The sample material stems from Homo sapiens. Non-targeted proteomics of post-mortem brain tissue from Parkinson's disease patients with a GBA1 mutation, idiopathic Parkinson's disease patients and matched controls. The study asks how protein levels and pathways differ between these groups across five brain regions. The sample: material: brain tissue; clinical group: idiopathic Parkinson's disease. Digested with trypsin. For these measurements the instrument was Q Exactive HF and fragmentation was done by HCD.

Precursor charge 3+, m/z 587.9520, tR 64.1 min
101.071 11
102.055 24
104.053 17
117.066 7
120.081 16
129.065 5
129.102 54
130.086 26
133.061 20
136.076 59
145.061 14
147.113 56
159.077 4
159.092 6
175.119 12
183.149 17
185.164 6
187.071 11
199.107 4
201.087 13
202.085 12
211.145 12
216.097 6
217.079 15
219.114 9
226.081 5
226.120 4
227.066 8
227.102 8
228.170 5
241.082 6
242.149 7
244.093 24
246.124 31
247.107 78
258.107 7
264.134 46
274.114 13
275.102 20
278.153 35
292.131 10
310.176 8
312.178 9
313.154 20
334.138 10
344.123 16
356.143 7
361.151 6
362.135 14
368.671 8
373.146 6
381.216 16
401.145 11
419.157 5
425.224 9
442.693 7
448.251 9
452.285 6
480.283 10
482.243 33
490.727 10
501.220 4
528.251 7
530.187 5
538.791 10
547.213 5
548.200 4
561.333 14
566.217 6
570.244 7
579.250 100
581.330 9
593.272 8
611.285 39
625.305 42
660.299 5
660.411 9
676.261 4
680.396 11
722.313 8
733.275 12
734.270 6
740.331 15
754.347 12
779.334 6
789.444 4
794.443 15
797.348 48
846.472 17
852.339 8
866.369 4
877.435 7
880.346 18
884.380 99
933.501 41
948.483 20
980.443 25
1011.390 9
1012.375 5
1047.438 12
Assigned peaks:
y1: 175.119
y2: 312.178
y4: 528.251
y5: 625.305
y5++: 313.154
y6: 754.347
y8: 980.443
y8++: 490.727
b3: 202.085
y6-H2O++: 368.671
y7-NH3: 866.369
Imm-Q: 101.071
Imm-E: 102.055
Possible peptides: {"GGSPIIQEPEEPSEHR": "probable, 90%"}
Formula: C74H116N22O28
Calculated monoisotopic mass: 1760.8329 Da
Precursor error: +0.7 ppm
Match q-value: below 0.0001
From protein: Ankyrin-2 (ANK2, Q01484)
Position in protein: 3821-3836
Taxon: Homo sapiens
Residues the ladder does not order: G1-S3, P4-E8, P9-E10, S13-E14
Probably co-isolated: QYSGEEGFMK [z=2] - y1 147.113, y2 278.153, b2 292.131, y3 425.224, y4 482.243, y5 611.285, y6 740.331, y7 797.348, y8 884.380, y9 1047.438